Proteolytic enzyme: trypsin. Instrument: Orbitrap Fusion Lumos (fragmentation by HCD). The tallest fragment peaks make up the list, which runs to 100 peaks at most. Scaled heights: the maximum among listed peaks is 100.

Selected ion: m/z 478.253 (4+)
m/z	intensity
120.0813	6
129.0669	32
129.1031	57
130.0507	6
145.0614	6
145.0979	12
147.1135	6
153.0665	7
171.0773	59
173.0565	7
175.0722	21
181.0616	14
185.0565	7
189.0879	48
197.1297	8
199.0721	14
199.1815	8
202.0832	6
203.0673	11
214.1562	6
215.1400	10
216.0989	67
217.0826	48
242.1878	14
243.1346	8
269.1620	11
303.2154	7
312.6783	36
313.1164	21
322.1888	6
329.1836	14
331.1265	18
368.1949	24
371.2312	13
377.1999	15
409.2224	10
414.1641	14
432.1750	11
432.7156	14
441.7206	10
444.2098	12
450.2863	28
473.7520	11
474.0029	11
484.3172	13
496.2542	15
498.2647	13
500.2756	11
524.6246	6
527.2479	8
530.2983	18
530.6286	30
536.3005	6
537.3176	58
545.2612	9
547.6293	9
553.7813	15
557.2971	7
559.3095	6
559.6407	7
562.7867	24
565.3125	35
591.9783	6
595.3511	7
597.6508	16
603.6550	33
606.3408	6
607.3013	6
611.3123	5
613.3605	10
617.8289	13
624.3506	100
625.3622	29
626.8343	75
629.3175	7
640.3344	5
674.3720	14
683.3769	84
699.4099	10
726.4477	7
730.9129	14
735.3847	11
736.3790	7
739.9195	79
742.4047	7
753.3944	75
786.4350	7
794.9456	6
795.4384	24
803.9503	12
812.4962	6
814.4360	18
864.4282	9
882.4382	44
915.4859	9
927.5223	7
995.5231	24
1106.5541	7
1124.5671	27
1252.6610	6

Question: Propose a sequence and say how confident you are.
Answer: {"TDSQILKELEESSFRK": "99%"}

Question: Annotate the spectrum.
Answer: 120.0813 = F immonium; 129.1031 = y1-H2O; 147.1135 = y1; 175.0722 = internal SS; 185.0565 = internal DS-H2O; 189.0879 = a2; 199.0721 = b2-H2O; 203.0673 = internal DS; 215.1400 = internal EL-CO; 216.0989 = internal SQ; 217.0826 = b2; 242.1878 = internal LK; 243.1346 = internal EL; 269.1620 = y4++; 303.2154 = y2; 312.6783 = y5++; 313.1164 = internal DSQ-H2O; 329.1836 = internal SQI; 331.1265 = internal DSQ; 368.1949 = y6-H2O++; 371.2312 = internal LKE; 377.1999 = y6++; 414.1641 = b4-H2O; 432.1750 = b4; 432.7156 = y7-H2O++; 441.7206 = y7++; 444.2098 = internal DSQI; 450.2863 = y3; 473.7520 = p-H2O++++; 474.0029 = p-NH3++++; 484.3172 = internal ILKE; 498.2647 = y8++; 500.2756 = internal KELE; 527.2479 = b5-H2O; 536.3005 = y13+++; 537.3176 = y4; 545.2612 = b5; 553.7813 = y9-H2O++; 562.7867 = y9++; 565.3125 = y14+++; 603.6550 = y15+++; 606.3408 = y5-H2O; 617.8289 = y10-H2O++; 624.3506 = y5; 626.8343 = y10++; 640.3344 = b6-H2O; 674.3720 = y11-H2O++; 683.3769 = y11++; 730.9129 = y12-H2O++; 735.3847 = y6-H2O; 739.9195 = y12++; 753.3944 = y6; 786.4350 = b7; 794.9456 = y13-H2O++; 795.4384 = y13-NH3++; 803.9503 = y13++; 864.4282 = y7-H2O; 882.4382 = y7; 915.4859 = b8; 995.5231 = y8; 1106.5541 = y9-H2O; 1124.5671 = y9; 1252.6610 = y10

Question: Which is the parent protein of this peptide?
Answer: Insulin receptor (INSR, P06213), residues 715 to 730.

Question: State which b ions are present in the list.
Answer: b2, b4, b5, b7 and b8.

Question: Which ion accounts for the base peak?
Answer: The ion y5 gives the peak at m/z 624.3506; it corresponds to the last 5 residues (SSFRK), charge 1+.

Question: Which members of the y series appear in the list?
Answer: y1, y2, y3, y4, y5, y6, y7, y8, y9, y10, y11, y12, y13, y14 and y15.